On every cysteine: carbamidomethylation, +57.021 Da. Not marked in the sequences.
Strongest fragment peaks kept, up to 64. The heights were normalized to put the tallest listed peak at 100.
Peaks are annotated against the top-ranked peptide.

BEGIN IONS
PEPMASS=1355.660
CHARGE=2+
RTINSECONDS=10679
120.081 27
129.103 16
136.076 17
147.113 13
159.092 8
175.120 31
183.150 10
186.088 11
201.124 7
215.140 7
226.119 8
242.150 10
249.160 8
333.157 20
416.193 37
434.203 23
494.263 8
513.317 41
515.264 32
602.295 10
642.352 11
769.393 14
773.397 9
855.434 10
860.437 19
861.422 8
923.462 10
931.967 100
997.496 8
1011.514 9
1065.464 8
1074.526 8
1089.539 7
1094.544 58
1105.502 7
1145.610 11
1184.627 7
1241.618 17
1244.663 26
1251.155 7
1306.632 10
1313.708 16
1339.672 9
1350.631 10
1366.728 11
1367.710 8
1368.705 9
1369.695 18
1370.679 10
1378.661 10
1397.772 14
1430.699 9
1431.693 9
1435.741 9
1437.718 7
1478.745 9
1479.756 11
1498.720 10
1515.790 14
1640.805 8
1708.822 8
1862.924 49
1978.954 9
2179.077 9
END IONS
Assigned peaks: {"immonium F": 120.081, "y1": 175.120, "b2": 186.088, "int(TV)": 201.124, "int(PQ)": 226.119, "int(QL)": 242.150, "b3": 333.157, "b4-H2O": 416.193, "b4": 434.203, "int(PGPLE)": 494.263, "y4": 513.317, "b5-H2O": 515.264, "b6-H2O": 602.295, "y5": 642.352, "y6": 773.397, "y7": 860.437, "y16-NH3 2+": 923.462, "y16 2+": 931.967, "y8": 997.496, "y19 2+": 1089.539, "y9": 1094.544, "y10": 1241.618, "y11": 1369.695, "y12": 1498.720, "y14": 1708.822, "y16": 1862.924}
Candidates, best first: {"[Carbamyl]-AAFTVSLDPGPLEQFPHSMEPQLR": "90%"}
Theoretical neutral mass: 2709.3221 Da
Bonds covered: 16 of 23
Measured neutral mass: 2709.305 Da

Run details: Source organism: Homo sapiens. Conditions of this sample: run type: fraction series; strain: HEK293; material: cells; dose: 250 µg peptide; fraction: 02. The digesting enzyme was trypsin. Fragmentation was carried out by HCD.